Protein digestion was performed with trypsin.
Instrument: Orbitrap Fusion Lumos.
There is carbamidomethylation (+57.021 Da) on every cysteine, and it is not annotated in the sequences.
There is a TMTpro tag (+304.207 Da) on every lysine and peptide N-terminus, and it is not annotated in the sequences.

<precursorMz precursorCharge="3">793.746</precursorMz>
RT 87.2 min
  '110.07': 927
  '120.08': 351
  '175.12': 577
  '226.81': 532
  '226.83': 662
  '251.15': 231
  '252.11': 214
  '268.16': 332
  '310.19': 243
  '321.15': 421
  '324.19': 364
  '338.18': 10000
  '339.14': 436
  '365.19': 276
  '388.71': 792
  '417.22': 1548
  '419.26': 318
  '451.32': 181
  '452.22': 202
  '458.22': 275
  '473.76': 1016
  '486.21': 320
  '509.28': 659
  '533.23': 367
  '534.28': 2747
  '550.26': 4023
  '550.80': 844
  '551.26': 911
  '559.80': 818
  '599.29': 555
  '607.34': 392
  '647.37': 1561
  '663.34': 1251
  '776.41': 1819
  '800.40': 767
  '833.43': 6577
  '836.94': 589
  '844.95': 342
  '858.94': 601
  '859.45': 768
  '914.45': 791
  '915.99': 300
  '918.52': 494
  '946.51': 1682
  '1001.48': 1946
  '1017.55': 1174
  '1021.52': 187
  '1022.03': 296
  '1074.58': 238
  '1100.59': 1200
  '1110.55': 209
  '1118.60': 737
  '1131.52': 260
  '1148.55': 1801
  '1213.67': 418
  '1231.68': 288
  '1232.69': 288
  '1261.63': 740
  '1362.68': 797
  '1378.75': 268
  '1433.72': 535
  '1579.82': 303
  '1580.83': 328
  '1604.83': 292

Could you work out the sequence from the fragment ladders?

The precursor sits at m/z 793.746 with charge 3+, so the neutral mass is 2378.216 Da.

y series, C-terminal end first, starting from the mass of water plus a proton (19.018):
y1 175.12: +156.10 = R
y2 338.18: +163.06 = Y
y4 550.26: +212.08 = a gap that may be D + P (this step gives no order)
y5 663.34: +113.08 = L/I
y6 800.40: +137.06 = H
y7 914.45: +114.05 = N
y8 1001.48: +87.03 = S
y9 1148.55: +147.07 = F
y10 1261.63: +113.08 = L/I
y11 1362.68: +101.05 = T
y12 1433.72: +71.04 = A
Last y -> MH+ (whole peptide): 945.50 = a stretch that the mass alone does not identify

b ladder, read from the N-terminal end, beginning with a proton (1.007):
b1 419.26: +418.25 = N with the terminal +304.21
b2 534.28: +115.02 = D
b3 647.37: +113.09 = L/I
b4 776.41: +129.04 = E
b5 833.43: +57.02 = G
b6 946.51: +113.08 = L/I
b7 1017.55: +71.04 = A
b8 1118.60: +101.05 = T
b9 1231.68: +113.08 = L/I
b10 1378.75: +147.07 = F
b12 1579.82: +201.07 = a gap that may be N + S (this step gives no order)

From these steps alone: NDLEGLATLFSNHL[212.08 Da]YR. Mass does not tell L from I, so L stands for either.

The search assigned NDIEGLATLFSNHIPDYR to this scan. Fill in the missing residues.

- PD: calculated 212.080, observed 212.08
Peptide mass: 2378.219 Da (calculated).

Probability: 99%
Identified fragments:
* 175.12 = y1
* 338.18 = y2
* 550.26 = y4
* 663.34 = y5
* 800.40 = y6
* 914.45 = y7
* 1001.48 = y8
* 1148.55 = y9
* 1261.63 = y10
* 1362.68 = y11
* 1433.72 = y12
* 419.26 = b1
* 534.28 = b2
* 647.37 = b3
* 776.41 = b4
* 833.43 = b5
* 946.51 = b6
* 1017.55 = b7
* 1118.60 = b8
* 1231.68 = b9
* 1378.75 = b10
* 1579.82 = b12
* 858.94 = b13^2
* 1021.52 = b16^2
* 321.15 = y2-NH3
* 533.23 = y4-NH3
* 1131.52 = y9-NH3
* 1100.59 = b8-H2O
* 1213.67 = b9-H2O
* 918.52 = a6
* 251.15 = HI internal
* 252.11 = NH internal
* 339.14 = SNH internal
* 365.19 = NHI internal
* 452.22 = SNHI internal
* 486.21 = FSNH internal
* 110.07 = H immonium
* 120.08 = F immonium
* 859.45 = b13^2 iso1
* 1022.03 = b16^2 iso1
* 1232.69 = b9 iso1
* 1580.83 = b12 iso1